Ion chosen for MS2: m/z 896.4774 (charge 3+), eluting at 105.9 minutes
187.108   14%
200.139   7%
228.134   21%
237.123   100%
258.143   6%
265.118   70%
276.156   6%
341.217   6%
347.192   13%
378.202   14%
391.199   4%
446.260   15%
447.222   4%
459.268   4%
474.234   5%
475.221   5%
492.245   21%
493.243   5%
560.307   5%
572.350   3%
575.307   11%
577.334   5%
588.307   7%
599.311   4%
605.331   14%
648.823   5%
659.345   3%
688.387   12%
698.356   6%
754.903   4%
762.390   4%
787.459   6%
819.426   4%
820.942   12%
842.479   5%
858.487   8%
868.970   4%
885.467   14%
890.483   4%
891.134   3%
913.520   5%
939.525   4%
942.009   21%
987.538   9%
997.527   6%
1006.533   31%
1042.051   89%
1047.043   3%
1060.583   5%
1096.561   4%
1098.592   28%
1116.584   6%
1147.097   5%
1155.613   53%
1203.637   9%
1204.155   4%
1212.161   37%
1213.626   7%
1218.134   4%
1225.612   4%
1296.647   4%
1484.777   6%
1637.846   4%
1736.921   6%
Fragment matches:
y2 +EK: 276.156
y3 +A: 347.192
y4 +V: 446.260
y5 +E: 575.307
y6 +L: 688.387
y7 +V: 787.459
y8 +A: 858.487
y9 +E: 987.538
y10 +E: 1116.584
y14: 1484.777
y15++ +R: 820.942
y16++ +E: 885.467
y17++ +L: 942.009
y18++ +E: 1006.533
y19++ +A: 1042.051
y20++ +I: 1098.592
y21++ +N: 1155.613
y22++ +L: 1212.161
b2 +TY: 265.118
b3 +L: 378.202
b4 +N: 492.245
b5 +I: 605.331
b10: 1203.637
y2-H2O: 258.143
y18-H2O++: 997.527
y21-NH3++: 1147.097
b4-H2O: 474.234
b4-NH3: 475.221
b5-NH3: 588.307
b6-NH3: 659.345
a2: 237.123
a5: 577.334
internal LN-CO: 200.139
internal LN: 228.134
internal LNI: 341.217
internal YLN: 391.199
Ranking:
#1 TYLNIAELERPASLEEAVLEVAEK (99%)
Theoretical neutral mass: 2686.4065 Da
Precursor error: +1.4 ppm
Bond coverage: 18 of 23
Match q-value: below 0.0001
Protein match: Asparagine synthetase domain-containing protein (Pden_3554, A1B7Y0)
Location: 170-193
Precursor neutral mass: 2686.410 Da
Stretches of unproven order: T1-Y2, P11-L14, E23-K24

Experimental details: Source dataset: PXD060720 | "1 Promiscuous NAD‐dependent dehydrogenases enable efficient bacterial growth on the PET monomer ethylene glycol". The origin of the sample is Paracoccus denitrificans SD1. Protease: trypsin. The peptide ions were fragmented by HCD; the mass spectrometer was Orbitrap Exploris 480.